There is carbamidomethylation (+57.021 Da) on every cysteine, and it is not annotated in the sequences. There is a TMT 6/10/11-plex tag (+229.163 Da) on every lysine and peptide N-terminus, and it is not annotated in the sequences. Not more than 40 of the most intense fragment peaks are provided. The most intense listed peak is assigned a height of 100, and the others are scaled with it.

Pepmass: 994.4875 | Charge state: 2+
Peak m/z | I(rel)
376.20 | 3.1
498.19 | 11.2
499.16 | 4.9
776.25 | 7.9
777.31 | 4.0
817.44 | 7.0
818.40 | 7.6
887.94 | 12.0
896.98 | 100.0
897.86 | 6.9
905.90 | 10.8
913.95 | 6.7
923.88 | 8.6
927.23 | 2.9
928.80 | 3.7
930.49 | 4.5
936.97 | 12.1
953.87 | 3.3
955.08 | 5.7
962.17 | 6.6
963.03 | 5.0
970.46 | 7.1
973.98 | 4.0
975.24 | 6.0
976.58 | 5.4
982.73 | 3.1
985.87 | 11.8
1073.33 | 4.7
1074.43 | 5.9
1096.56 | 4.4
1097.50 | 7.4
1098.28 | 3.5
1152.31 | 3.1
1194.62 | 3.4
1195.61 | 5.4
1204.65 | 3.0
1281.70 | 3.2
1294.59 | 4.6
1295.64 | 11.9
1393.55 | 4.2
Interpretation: AQS[Phospho]PTPS[Phospho]LPASWK, 0.90; alternatively AQS[Phospho]PT[Phospho]PSLPASWK, 0.05
Modifications: phosphorylation on S3 and phosphorylation on S7
Molecular formula: C78[13C]8H138N18[15N]2O29P2
Share of listed intensity explained: 22%
Protein match: Synaptopodin-2 (SYNPO2, Q9UMS6)
Residues: 900-912
Protein's organism: Homo sapiens
Measured neutral mass: 1986.960 Da
Interpreted peaks for the first candidate: 376.20 -> y1; 498.19 -> b3-H3PO4; 499.16 -> b3-H3PO4 iso1; 776.25 -> b5-H2O; 817.44 -> y5; 930.49 -> y6; 1073.33 -> b8-H3PO4; 1096.56 -> y8-H3PO4; 1097.50 -> y7; 1194.62 -> y8; 1294.59 -> y10-H3PO4; 1295.64 -> y9

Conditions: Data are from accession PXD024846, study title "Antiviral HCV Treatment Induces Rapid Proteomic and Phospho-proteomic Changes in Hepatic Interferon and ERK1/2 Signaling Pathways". Organism: Homo sapiens. MS instrument: Orbitrap Fusion. MS2 resolution: low (0.5 m/z tolerance).